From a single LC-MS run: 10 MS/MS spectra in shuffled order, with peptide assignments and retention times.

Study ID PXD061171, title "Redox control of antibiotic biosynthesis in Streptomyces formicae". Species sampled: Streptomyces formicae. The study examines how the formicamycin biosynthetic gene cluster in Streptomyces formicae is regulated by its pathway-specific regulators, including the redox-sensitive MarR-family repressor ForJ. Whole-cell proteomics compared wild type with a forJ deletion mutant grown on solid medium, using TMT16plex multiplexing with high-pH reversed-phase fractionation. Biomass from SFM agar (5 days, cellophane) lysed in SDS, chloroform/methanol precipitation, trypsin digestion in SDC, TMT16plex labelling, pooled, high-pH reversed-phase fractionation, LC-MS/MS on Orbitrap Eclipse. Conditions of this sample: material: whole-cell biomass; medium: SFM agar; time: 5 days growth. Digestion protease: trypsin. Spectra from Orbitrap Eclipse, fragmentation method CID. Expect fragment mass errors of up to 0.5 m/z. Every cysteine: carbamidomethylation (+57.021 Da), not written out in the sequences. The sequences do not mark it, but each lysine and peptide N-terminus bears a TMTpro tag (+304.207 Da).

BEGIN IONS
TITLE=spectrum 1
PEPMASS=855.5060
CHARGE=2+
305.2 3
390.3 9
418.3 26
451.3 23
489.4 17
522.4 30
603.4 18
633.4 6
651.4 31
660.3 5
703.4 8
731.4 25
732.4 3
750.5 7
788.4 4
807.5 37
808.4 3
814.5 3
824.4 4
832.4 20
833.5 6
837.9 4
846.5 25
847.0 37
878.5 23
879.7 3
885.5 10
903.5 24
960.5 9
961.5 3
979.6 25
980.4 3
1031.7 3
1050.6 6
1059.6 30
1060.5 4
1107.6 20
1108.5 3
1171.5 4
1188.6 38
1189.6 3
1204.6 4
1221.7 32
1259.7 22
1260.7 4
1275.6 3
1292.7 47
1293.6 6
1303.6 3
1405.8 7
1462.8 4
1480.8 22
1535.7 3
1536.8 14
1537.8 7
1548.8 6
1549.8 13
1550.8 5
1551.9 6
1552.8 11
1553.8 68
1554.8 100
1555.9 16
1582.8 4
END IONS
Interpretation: LANGATAGVEAK
Chance of being right: 99%
Peak assignments: 451.3: y1, 522.4: y2, 651.4: y3, 750.5: y4, 807.5: y5, 878.5: y6, 979.6: y7, 1050.6: y8, 1107.6: y9, 1221.7: y10, 1292.7: y11, 418.3: b1, 489.4: b2, 603.4: b3, 660.3: b4, 731.4: b5, 832.4: b6, 903.5: b7, 960.5: b8, 1059.6: b9, 1188.6: b10, 1259.7: b11, 633.4: y3-H2O, 1204.6: y10-NH3, 1275.6: y11-NH3, 814.5: b6-H2O, 885.5: b7-H2O, 1171.5: b10-NH3, 390.3: a1, 703.4: a5, 1031.7: a9, 846.5: precursor-H2O++, 808.4: y5 iso1, 833.5: b6 iso1, 879.7: y6 iso1, 980.4: y7 iso1, 1060.5: b9 iso1, 1108.5: y9 iso1, 1189.6: b10 iso1, 1260.7: b11 iso1, 1293.6: y11 iso1
Eluted at 56.8 min

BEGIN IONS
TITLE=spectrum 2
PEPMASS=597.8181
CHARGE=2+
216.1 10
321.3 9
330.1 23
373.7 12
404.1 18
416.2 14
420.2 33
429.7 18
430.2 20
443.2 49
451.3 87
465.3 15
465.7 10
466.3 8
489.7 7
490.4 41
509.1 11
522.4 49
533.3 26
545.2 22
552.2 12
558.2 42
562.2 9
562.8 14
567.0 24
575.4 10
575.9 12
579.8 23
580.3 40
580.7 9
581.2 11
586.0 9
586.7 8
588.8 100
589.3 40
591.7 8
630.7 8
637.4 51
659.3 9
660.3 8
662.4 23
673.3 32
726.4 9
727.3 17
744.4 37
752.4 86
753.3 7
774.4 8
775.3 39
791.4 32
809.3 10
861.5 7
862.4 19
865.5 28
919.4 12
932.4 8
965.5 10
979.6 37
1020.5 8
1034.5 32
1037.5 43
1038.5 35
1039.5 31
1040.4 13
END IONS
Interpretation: DLEEQTR
Chance of being right: 99%
Peak assignments: 404.1: y3, 775.3: y6, 420.2: b1, 791.4: b4, 919.4: b5, 1020.5: b6, 533.3: b2 or y4, 662.4: b3 or y5, 588.8: precursor-H2O++
Eluted at 40.0 min

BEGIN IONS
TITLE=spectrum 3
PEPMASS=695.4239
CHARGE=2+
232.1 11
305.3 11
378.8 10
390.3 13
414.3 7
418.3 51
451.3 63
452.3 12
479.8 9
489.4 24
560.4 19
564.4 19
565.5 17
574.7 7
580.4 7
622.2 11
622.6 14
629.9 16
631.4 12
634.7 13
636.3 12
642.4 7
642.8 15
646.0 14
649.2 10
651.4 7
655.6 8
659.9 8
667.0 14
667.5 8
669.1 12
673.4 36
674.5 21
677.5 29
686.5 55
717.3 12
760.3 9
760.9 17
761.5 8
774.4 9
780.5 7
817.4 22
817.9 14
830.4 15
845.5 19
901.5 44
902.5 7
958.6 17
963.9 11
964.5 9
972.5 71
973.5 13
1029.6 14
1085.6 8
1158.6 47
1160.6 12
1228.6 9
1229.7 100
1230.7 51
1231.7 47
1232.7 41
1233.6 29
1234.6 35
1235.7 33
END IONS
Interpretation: LAALTALAEGR
Chance of being right: 99%
Peak assignments: 232.1: y2, 717.3: y7, 830.4: y8, 901.5: y9, 451.3: y9++, 972.5: y10, 418.3: b1, 489.4: b2, 560.4: b3, 673.4: b4, 774.4: b5, 845.5: b6, 958.6: b7, 1029.6: b8, 1158.6: b9, 414.3: y4-H2O, 655.6: b4-H2O, 390.3: a1, 686.5: precursor-H2O++, 902.5: y9 iso1, 973.5: y10 iso1
Eluted at 90.6 min

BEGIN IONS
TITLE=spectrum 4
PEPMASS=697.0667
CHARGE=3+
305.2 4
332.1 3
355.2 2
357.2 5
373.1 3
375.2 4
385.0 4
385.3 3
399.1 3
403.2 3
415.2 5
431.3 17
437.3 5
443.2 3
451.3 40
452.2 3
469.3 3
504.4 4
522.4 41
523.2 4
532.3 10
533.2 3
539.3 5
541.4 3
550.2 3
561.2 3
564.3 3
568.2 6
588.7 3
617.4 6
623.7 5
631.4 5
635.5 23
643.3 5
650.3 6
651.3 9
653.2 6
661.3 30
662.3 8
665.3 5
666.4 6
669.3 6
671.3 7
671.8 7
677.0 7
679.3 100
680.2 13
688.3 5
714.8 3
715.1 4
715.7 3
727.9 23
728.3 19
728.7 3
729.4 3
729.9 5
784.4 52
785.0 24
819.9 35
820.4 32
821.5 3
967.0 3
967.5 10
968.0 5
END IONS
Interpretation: DSTLVFCVDILAK
Chance of being right: 99%
Peak assignments: 451.3: y1, 522.4: y2, 635.5: y3, 820.4: b5, 967.5: b6, 727.9: b10++, 784.4: b11++, 819.9: b12++, 504.4: y2-H2O, 617.4: y3-H2O, 452.2: y1 iso1, 523.2: y2 iso1, 821.5: b5 iso1
Eluted at 119.3 min

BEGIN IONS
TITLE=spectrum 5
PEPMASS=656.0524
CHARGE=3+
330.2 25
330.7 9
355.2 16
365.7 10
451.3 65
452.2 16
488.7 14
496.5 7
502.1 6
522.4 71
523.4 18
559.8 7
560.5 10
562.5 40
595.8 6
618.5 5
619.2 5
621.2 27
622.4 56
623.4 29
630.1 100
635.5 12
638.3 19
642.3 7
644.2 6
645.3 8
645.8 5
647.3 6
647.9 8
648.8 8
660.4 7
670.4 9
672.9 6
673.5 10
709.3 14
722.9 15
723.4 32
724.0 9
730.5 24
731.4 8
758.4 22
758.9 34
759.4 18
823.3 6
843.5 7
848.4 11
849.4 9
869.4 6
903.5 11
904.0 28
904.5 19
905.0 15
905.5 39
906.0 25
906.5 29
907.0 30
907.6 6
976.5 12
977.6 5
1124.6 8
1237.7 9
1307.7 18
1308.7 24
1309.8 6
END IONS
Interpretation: FGIPEQFLAHAK
Chance of being right: 99%
Peak assignments: 451.3: y1, 522.4: y2, 330.2: y3++, 730.5: y4, 365.7: y4++, 843.5: y5, 559.8: y7++, 672.9: y9++, 622.4: b3, 848.4: b5, 976.5: b6, 488.7: b6++, 562.5: b7++, 1307.7: b9, 723.4: b10++, 758.9: b11++, 523.4: y2 iso1, 623.4: b3 iso1, 731.4: y4 iso1, 977.6: b6 iso1
Eluted at 85.4 min

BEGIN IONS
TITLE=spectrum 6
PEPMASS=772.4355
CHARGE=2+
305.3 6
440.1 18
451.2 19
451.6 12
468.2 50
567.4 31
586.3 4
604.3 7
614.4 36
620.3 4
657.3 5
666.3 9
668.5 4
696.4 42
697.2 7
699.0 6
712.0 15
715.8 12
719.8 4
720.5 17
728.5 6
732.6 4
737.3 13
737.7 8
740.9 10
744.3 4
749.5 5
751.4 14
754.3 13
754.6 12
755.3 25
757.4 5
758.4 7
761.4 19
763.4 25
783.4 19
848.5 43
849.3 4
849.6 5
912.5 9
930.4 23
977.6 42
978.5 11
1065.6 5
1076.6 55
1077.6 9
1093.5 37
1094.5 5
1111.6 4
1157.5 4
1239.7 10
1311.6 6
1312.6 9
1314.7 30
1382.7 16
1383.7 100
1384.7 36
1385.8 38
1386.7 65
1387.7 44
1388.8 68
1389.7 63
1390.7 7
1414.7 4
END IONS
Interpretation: YVESFYK
Chance of being right: 99%
Peak assignments: 451.2: y1, 614.4: y2, 761.4: y3, 848.5: y4, 977.6: y5, 1076.6: y6, 468.2: b1, 567.4: b2, 696.4: b3, 783.4: b4, 930.4: b5, 1093.5: b6, 912.5: b5-H2O, 440.1: a1, 668.5: a3, 1065.6: a6, 763.4: precursor-H2O++, 978.5: y5 iso1, 1077.6: y6 iso1, 1094.5: b6 iso1
Eluted at 71.5 min

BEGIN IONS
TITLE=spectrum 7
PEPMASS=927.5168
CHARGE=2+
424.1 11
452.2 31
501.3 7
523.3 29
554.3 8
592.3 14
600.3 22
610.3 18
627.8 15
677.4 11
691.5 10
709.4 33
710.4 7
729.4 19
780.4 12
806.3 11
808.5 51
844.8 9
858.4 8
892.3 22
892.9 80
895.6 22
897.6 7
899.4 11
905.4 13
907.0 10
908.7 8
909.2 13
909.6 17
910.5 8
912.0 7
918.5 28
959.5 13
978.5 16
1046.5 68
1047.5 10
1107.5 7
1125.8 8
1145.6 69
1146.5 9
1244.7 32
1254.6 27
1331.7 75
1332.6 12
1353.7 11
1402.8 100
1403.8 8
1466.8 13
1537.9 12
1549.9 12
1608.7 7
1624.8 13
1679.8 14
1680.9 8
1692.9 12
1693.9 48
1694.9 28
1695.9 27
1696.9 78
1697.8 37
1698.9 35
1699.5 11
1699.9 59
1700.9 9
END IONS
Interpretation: FASVVSTEEVLAAAR
Chance of being right: 99%
Peak assignments: 501.3: y5, 600.3: y6, 729.4: y7, 858.4: y8, 959.5: y9, 1046.5: y10, 1145.6: y11, 1244.7: y12, 1331.7: y13, 1402.8: y14, 452.2: b1, 523.3: b2, 610.3: b3, 709.4: b4, 808.5: b5, 895.6: b6, 1254.6: b9, 1353.7: b10, 1466.8: b11, 1537.9: b12, 1608.7: b13, 1679.8: b14, 592.3: b3-H2O, 691.5: b4-H2O, 978.5: b7-H2O, 1107.5: b8-H2O, 424.1: a1, 780.4: a5, 918.5: precursor-H2O++, 710.4: b4 iso1, 1047.5: y10 iso1, 1146.5: y11 iso1, 1332.6: y13 iso1, 1403.8: y14 iso1, 1680.9: b14 iso1
Eluted at 89.9 min

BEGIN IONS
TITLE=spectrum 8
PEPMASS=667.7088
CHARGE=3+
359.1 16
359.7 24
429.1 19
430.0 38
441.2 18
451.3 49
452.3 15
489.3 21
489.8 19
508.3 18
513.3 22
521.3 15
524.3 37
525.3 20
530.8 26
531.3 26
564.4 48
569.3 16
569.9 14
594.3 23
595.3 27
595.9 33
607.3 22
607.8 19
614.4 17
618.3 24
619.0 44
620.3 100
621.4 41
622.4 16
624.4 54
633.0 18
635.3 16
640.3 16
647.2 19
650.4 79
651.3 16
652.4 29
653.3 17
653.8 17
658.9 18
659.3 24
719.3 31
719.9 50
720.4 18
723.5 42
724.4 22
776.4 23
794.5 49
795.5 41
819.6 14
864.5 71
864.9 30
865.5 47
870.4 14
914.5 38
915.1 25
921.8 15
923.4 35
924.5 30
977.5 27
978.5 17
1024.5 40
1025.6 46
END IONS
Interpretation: SEVPFITEAAQHLVR
Chance of being right: 99%
Peak assignments: 524.3: y4, 652.4: y5, 723.5: y6, 794.5: y7, 923.4: y8, 1024.5: y9, 569.3: y10++, 521.3: b2, 620.3: b3, 977.5: b6, 640.3: b9++, 864.9: b13++, 914.5: b14++, 530.8: b7-H2O++, 595.3: b8-H2O++, 621.4: b3 iso1, 724.4: y6 iso1, 978.5: b6 iso1
Eluted at 87.5 min

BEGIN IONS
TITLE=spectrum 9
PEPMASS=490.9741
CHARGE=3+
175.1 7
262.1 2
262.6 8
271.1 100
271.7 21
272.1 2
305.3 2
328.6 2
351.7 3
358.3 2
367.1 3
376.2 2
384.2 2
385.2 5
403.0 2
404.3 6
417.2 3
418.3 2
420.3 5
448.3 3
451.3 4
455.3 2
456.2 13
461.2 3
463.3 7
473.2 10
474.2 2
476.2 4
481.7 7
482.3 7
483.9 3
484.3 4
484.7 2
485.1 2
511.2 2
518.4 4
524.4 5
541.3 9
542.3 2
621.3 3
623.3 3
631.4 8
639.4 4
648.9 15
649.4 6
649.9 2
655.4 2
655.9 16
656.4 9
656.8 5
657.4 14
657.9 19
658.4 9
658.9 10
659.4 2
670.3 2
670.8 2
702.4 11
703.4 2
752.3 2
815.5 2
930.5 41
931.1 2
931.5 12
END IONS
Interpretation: VGGLAIDPLRR
Chance of being right: 99%
Peak assignments: 175.1: y1, 541.3: y4, 271.1: y4++, 656.4: y5, 328.6: y5++, 385.2: y6++, 404.3: b1, 461.2: b2, 518.4: b3, 631.4: b4, 702.4: b5, 351.7: b5++, 930.5: b7, 648.9: b10++, 639.4: y5-NH3, 542.3: y4 iso1, 703.4: b5 iso1
Eluted at 71.3 min

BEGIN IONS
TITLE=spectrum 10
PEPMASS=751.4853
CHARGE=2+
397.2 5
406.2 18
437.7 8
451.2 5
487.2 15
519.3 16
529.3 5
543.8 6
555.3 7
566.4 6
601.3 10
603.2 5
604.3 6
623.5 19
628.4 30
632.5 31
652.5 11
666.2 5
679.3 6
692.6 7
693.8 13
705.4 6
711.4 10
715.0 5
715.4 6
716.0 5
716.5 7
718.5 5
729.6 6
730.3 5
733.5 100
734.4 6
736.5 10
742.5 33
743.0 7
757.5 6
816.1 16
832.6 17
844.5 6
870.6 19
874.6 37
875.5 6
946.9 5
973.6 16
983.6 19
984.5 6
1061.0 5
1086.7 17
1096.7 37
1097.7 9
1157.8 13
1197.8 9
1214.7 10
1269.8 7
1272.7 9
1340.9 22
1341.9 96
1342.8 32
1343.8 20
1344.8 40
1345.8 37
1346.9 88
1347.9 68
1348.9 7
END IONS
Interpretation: TLLLEVLAGLR
Chance of being right: 99%
Peak assignments: 529.3: y5, 628.4: y6, 757.5: y7, 870.6: y8, 983.6: y9, 1096.7: y10, 406.2: b1, 519.3: b2, 632.5: b3, 874.6: b5, 973.6: b6, 1086.7: b7, 1157.8: b8, 1214.7: b9, 742.5: precursor-H2O++, 875.5: b5 iso1, 984.5: y9 iso1, 1097.7: y10 iso1
Eluted at 112.6 min